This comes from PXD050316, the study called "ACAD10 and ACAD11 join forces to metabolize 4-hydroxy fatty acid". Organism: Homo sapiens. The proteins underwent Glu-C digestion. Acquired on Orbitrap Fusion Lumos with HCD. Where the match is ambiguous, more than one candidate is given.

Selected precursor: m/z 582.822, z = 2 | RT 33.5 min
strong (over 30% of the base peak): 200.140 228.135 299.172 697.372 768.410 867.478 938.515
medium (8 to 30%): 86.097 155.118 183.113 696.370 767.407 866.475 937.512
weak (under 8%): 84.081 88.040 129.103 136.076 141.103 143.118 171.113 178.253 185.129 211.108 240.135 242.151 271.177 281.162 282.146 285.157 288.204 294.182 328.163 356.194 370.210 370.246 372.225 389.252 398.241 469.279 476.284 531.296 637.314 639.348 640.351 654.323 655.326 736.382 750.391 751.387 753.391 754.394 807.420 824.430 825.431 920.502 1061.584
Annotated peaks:
86.10	imm L/I
136.08	imm Y
143.12	internal AV-CO
171.11	internal AV
185.13	internal IA
200.14	a_2
211.11	b_2-NH3
228.14	b_2
242.15	internal AVA
271.18	a_3
281.16	b_3-H2O
282.15	b_3-NH3
288.20	y_2
299.17	b_3
370.25	a_4
372.23	y_3-NH3
389.25	y_3
398.24	b_4
469.28	b_5
476.28	y_4
639.35	y_5
696.37	y_6
767.41	y_7
866.48	y_8
937.51	y_9
Suggested sequence: NIAVAGYSTRL (very high)
Formula: C51H85N15O16
Intensity explained: 55%
From protein: Dehydrogenase/reductase SDR family member 2, mitochondrial (DHRS2, Q13268)
Order not shown by the fragments: N1-I2, R10-L11